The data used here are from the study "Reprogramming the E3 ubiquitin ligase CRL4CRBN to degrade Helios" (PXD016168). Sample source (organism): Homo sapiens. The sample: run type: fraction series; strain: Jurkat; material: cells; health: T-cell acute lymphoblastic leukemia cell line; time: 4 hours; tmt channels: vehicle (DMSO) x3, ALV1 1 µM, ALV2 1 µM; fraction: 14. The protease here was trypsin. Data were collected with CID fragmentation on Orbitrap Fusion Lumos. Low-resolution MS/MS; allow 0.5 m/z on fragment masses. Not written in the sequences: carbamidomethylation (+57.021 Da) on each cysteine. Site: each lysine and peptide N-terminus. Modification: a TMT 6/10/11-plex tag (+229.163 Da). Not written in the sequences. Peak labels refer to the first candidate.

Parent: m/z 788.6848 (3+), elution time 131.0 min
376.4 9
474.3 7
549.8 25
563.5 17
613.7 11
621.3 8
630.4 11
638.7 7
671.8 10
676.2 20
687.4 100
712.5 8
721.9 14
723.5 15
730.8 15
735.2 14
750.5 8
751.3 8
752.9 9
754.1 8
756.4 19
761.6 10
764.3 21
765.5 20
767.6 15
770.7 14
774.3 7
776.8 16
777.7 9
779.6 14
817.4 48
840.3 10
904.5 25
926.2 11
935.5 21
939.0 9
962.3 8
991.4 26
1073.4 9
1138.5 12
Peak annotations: 817.4 is y6, 904.5 is y7, 991.4 is y8, 1138.5 is y9, 779.6 is y12(2+), 474.3 is b2, 621.3 is b3, 750.5 is b4, 935.5 is b6, 687.4 is b9(2+), 730.8 is b10(2+), 774.3 is b11(2+), 721.9 is b10-18(2+)
Leading candidate: MIM[Oxidation]EGQYQFSSPEWDDR
Match probability: 0.70
Also possible: M[Oxidation]IMEGQYQFSSPEWDDR 0.25
Species: Homo sapiens | Observed mass: 2363.033 Da